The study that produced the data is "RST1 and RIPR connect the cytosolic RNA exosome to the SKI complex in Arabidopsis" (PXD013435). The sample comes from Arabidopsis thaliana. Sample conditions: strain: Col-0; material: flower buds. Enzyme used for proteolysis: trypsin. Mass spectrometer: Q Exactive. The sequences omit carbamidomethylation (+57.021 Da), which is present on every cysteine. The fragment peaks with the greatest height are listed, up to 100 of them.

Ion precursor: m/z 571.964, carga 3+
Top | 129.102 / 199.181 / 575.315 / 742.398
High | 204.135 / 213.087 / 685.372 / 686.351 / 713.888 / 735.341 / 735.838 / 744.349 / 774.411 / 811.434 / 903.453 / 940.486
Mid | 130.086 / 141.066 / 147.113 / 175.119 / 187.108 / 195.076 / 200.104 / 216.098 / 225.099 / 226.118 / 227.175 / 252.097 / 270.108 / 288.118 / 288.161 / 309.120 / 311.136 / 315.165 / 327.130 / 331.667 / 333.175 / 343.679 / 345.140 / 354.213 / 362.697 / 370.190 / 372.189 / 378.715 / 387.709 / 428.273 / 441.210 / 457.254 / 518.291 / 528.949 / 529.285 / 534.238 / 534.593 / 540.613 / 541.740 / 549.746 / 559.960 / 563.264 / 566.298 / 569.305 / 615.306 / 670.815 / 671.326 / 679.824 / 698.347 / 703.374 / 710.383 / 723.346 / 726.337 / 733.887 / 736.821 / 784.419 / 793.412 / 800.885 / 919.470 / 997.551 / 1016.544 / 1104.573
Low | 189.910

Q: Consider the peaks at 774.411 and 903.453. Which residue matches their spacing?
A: Observed 129.042, residue mass 129.043, matched to glutamate (E).

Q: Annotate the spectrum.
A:
147.11: y1 +K
204.14: y2 +G
333.18: y3 +E
518.29: y5 +GK
575.32: y6 +G
288.16: y6²⁺
703.37: y7 +Q
774.41: y8 +A
387.71: y8²⁺
903.45: y9 +E
1016.54: y10 +L
685.37: y13²⁺ +PQK
713.89: y14²⁺ +G
742.40: y15²⁺ +G
528.95: y16³⁺ +T
288.12: b3 +(ac)-STG
345.14: b4 +G
698.35: b7 +PQK
811.43: b8 +L
129.10: y1-H2O
130.09: y1-NH3
187.11: y2-NH3
315.17: y3-H2O
686.35: y7-NH3
343.68: y7-NH3²⁺
733.89: y15-NH3²⁺
213.09: b2-H2O
270.11: b3-H2O
327.13: b4-H2O
200.10: internal AQ
216.10: internal TGG
226.12: internal PQ
354.21: internal PQK
372.19: internal GGKE
529.29: y16³⁺ 13C

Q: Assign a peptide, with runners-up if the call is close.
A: (ac)-STGGPQKLEAQGGKEGK
Conf.: 99%